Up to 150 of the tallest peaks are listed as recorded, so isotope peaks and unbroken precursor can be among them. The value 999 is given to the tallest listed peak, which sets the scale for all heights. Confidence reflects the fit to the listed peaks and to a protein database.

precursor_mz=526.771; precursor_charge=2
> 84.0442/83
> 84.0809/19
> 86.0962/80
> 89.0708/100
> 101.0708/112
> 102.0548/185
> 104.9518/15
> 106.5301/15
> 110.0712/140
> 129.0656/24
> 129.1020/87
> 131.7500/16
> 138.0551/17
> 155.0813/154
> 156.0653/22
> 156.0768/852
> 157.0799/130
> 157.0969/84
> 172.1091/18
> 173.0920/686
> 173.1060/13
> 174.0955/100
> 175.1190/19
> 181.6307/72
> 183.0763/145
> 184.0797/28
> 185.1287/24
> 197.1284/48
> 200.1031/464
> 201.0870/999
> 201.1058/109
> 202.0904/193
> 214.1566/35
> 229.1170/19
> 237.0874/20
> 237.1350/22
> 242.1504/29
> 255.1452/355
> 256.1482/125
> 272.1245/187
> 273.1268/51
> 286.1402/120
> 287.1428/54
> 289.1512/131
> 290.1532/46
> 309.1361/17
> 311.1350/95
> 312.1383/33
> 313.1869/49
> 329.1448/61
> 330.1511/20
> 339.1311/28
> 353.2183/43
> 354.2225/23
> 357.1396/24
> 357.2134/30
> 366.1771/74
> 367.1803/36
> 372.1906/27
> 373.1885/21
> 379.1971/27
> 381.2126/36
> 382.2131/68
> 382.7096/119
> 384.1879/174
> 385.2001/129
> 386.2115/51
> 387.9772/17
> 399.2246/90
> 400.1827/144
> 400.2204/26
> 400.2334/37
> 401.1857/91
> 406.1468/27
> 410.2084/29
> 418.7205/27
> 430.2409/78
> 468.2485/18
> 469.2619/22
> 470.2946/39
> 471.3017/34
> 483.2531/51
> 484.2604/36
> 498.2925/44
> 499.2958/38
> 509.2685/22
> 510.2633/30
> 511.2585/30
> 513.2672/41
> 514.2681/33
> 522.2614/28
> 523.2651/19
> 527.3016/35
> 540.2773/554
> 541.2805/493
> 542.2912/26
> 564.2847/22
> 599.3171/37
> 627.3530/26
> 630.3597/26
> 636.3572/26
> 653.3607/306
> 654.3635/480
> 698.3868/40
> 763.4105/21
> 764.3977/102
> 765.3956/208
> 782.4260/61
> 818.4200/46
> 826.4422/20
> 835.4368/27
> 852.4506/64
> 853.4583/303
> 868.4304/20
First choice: AEAQIGVEVH
Match confidence: 0.99
Modified residues: none
Molecular formula: C45H73N13O16
Share of listed intensity explained: 66%
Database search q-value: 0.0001
Source protein: ATP synthase subunit delta', mitochondrial (At5g47030, Q96252)
Precursor neutral mass: 1051.527 Da
Specificity: one end was not made by the enzyme
Identified fragments:
mz,ion
156.0768,y1
255.1452,y2
384.1879,y3
483.2531,y4
540.2773,y5
653.3607,y6
852.4506,y8
201.0870,b2
272.1245,b3
400.1827,b4
513.2672,b5
237.1350,y2-18
366.1771,y3-18
522.2614,y5-18
763.4105,y7-18
764.3977,y7-17
835.4368,y8-17
183.0763,b2-18
173.0920,a2
372.1906,a4
129.1020,internal GV-28
157.0969,internal GV
172.1091,internal AQ-28
200.1031,internal AQ
214.1566,internal QI-28
229.1170,internal VE
242.1504,internal QI
286.1402,internal GVE
311.1350,internal EAQ-18
313.1869,internal AQI
329.1448,internal EAQ
399.2246,internal IGVE
84.0442,immonium E-18
86.0962,immonium L/I
101.0708,immonium Q
102.0548,immonium E
110.0712,immonium H
157.0799,y1+i
174.0955,a2+i
184.0797,b2-18+i
201.1058,internal AQ+i
202.0904,b2+i
256.1482,y2+i
273.1268,b3+i
287.1428,internal GVE+i
312.1383,internal EAQ-18+i
330.1511,internal EAQ+i
367.1803,y3-18+i
523.2651,y5-18+i

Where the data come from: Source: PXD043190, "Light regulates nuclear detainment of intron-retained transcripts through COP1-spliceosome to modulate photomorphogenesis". The biological material was derived from Arabidopsis thaliana. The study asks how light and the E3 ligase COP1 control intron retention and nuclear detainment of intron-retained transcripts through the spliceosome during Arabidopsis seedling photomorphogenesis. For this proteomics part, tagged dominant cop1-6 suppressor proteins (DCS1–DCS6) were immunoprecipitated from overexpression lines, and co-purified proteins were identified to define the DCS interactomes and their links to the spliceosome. Sample conditions: genotype: DCS1 overexpression (YFP tag); treatment: immunoprecipitation bait DCS1 (YFP tag). Proteolytic enzyme: trypsin. The peptide ions were fragmented by HCD; the mass spectrometer was Orbitrap Fusion.